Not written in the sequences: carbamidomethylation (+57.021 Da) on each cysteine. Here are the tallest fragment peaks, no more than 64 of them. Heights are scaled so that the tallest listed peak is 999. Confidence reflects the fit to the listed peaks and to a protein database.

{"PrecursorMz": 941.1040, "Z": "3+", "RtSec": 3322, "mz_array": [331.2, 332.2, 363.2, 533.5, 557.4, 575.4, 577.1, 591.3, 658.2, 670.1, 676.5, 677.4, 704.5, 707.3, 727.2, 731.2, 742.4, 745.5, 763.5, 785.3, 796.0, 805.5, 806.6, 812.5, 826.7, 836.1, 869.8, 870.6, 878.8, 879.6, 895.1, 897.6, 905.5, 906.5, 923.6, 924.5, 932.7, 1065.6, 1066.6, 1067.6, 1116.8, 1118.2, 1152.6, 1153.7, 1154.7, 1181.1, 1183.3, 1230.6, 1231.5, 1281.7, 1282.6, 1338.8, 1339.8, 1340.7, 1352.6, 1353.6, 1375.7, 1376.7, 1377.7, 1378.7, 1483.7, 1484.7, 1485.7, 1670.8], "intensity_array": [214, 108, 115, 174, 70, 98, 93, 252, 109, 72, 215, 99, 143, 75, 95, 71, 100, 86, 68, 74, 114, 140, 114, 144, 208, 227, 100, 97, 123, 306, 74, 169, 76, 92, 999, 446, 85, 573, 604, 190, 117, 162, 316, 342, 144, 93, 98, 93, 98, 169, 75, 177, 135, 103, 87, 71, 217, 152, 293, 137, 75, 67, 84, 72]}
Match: ATNAISHGLDDADAMGESPYTLEVTSR
Confidence: good
Modified residues: none
Chemical formula: C117H185N33O46S
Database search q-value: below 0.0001
Source protein: Ribosome maturation factor RimP (rimP, U1GB16)
Protein positions: 57-83
Protein's organism: Cutibacterium granulosum
Order not shown by the fragments: T2-A14, P19-Y20, E23-V24, T25-R27
Annotation: y(3) at 363.2; y(9) 2+ at 533.5; y(10) 2+ at 577.1; y(5) at 591.3; y(12) 2+ at 670.1; y(6) at 704.5; b(15) 2+ at 742.4; y(7) at 805.5; b(18) 2+ at 878.8; y(9) at 1065.6; y(10) at 1152.6; y(11) at 1281.7; y(11) isotope at 1282.6; y(12) at 1338.8; y(12) isotope at 1339.8; b(14) at 1352.6; b(14) isotope at 1353.6; y(26) 2+ at 1375.7; b(15) at 1483.7; b(15) isotope at 1484.7

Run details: Sample origin: Cutibacterium granulosum DSM 20700. Digest: trypsin. Acquired on Orbitrap Fusion Lumos with CID. Low-resolution MS/MS; allow 0.5 m/z on fragment masses.